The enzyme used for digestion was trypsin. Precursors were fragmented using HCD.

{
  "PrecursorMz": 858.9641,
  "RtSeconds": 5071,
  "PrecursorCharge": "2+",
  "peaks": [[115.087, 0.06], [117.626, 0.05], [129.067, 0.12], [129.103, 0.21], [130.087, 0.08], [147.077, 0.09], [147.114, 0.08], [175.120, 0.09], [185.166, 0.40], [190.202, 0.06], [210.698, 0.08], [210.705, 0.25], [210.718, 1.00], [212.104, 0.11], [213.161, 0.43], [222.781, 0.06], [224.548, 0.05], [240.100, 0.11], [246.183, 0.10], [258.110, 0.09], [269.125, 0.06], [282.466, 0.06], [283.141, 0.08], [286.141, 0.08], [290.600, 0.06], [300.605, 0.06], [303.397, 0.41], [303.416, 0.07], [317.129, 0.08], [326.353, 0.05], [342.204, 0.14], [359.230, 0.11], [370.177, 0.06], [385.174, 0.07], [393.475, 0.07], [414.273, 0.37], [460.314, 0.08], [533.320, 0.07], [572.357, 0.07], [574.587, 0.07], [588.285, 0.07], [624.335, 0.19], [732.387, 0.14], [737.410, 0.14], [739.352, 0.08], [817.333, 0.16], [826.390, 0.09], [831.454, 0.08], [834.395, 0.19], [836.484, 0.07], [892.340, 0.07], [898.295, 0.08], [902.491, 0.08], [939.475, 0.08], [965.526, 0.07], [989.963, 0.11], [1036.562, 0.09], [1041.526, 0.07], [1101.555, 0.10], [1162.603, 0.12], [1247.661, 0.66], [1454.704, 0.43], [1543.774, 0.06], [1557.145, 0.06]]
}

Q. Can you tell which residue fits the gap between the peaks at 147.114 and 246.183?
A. Gap 99.069: valine (V), residue mass 99.068.

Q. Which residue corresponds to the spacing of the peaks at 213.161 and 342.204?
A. A residue mass of 129.043, that of glutamate (E), matches the observed gap of 129.043.

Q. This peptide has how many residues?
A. It has 15 residues.

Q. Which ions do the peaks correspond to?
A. 147.11 y1 +K, 246.18 y2 +V, 414.27 y4 +PA, 737.41 y6 +WH, 836.48 y7 +V, 965.53 y8 +E, 1036.56 y9 +A, 1247.66 y11 +PN, 624.34 y11^2, 213.16 b2 +IV, 342.20 b3 +E, 129.10 y1-18, 130.09 y1-17, 1454.70 b13-17, 185.17 a2, 283.14 int. PNA

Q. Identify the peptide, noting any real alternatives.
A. IVEQPNAEVWHPAVK (99%)

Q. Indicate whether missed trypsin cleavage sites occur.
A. No missed cleavages.